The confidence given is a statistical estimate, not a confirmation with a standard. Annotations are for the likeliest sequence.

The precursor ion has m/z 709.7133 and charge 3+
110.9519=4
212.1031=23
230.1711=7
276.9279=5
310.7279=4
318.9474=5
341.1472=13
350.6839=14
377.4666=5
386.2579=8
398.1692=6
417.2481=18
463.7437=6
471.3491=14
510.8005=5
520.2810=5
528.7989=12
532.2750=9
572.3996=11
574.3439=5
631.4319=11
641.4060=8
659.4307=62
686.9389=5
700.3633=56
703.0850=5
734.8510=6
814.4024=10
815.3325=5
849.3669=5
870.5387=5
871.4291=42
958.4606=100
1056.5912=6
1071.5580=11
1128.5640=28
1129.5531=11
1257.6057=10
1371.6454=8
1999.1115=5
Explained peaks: 212.1031 (int. PN), 230.1711 (cleaved tag), 341.1472 (int. PNE), 350.6839 (y6(2+)), 398.1692 (int. PNEG), 417.2481 (y3), 471.3491 (b2), 520.2810 (b8-17(2+)), 528.7989 (b8(2+)), 532.2750 (y4), 572.3996 (b3), 631.4319 (a4), 659.4307 (b4), 700.3633 (y6), 734.8510 (y14(2+)), 814.4024 (y7), 870.5387 (b6), 871.4291 (y8), 958.4606 (y9), 1056.5912 (b8), 1071.5580 (y10), 1128.5640 (y11), 1257.6057 (y12), 1371.6454 (y13)
Candidate sequences:
* LK(tmt)TSPNEGLSGNPADLER	0.99
Elemental formula: C87[13C]4H152N25[15N]O32; Calculated monoisotopic mass: 2126.1171 Da; Error: +0.5 ppm; Intensity explained: 84%; Cleavages seen: 13 of 17; Stretches of unproven order: L1-K2, P13-A14, L16-R18

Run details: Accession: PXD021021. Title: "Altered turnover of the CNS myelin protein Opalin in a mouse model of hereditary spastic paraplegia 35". Organism: Mus musculus. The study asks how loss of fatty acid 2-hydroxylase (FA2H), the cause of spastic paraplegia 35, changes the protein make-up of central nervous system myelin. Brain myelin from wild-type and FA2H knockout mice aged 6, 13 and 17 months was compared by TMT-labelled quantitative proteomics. Myelin purified from brain by sucrose gradient; acetone precipitation, DTT reduction, acrylamide alkylation, trypsin digestion, TMTsixplex labelling, OFFGEL fractionation (12 fractions), StageTip desalting; Easy-nLC C18 60 min gradient, Orbitrap Velos HCD top10. The sample: material: brain myelin; mixed conditions: wild type and FA2H knockout at 6, 13 and 17 months. Proteins were subjected to digestion with trypsin. The peptides were measured on LTQ Orbitrap Velos. Charge deconvolution was applied to those fragments whose charge was readable.